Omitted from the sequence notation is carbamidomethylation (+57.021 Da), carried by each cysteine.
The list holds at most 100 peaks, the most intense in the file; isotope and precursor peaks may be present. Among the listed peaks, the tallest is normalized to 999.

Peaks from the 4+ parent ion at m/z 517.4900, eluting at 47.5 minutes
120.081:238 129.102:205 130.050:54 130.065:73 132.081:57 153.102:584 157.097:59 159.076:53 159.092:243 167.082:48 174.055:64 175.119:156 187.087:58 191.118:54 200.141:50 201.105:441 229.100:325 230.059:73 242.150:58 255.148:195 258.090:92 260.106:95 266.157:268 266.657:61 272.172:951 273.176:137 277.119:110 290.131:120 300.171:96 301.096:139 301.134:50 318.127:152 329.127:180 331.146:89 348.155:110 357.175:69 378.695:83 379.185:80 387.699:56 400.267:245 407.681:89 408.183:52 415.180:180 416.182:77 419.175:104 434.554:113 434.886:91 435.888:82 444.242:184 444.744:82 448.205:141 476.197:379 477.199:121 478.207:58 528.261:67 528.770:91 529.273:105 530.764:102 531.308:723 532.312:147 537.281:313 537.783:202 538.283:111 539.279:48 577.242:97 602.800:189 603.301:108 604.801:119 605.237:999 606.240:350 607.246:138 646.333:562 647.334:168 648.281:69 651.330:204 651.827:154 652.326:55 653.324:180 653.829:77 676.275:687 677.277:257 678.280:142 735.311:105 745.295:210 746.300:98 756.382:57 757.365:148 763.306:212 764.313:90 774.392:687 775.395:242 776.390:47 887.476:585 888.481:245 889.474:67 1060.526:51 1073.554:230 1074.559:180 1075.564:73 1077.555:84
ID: MQAFEASPMWLQDMKPR via the M+1 peak (prob. 0.85)
PTMs: none; Explained intensity: 60%; Order not shown by the fragments: M1-Q2, F4-S7
Explained peaks:
immonium F 120.08
int. AS 159.08
immonium W 159.09
y1 175.12
int. PM-CO 201.11
int. PM 229.10
int. LQ 242.15
y2-NH3 255.15
b2 260.11
y4++ 266.16
y4++ isotope 266.66
y2 272.17
y2 isotope 273.18
int. FE 277.12
int. MW-CO 290.13
int. WL 300.17
int. MW 318.13
b3 331.15
int. AFE 348.16
int. LQD 357.18
y6-H2O++ 378.70
y6-NH3++ 379.19
y6++ 387.70
y3 400.27
int. PMW 415.18
int. PMW isotope 416.18
y10+++ 434.55
y10+++ isotope 434.89
y7++ 444.24
y7++ isotope 444.74
int. PMWL 528.26
y8-NH3++ 528.77
y8-NH3++ isotope 529.27
y4 531.31
y4 isotope 532.31
y8++ 537.28
y8++ isotope 537.78
y8++ 2nd isotope 538.28
y9++ 602.80
y9++ isotope 603.30
y5 646.33
y5 isotope 647.33
y10++ 651.33
y10++ isotope 651.83
y10++ 2nd isotope 652.33
y6-H2O 756.38
y6-NH3 757.37
y6 774.39
y6 isotope 775.40
y7 887.48
y7 isotope 888.48
y8 1073.55
y8 isotope 1074.56
y8 2nd isotope 1075.56

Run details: This one is from Homo sapiens. The digest was prepared with trypsin. Which fragmentation method? HCD.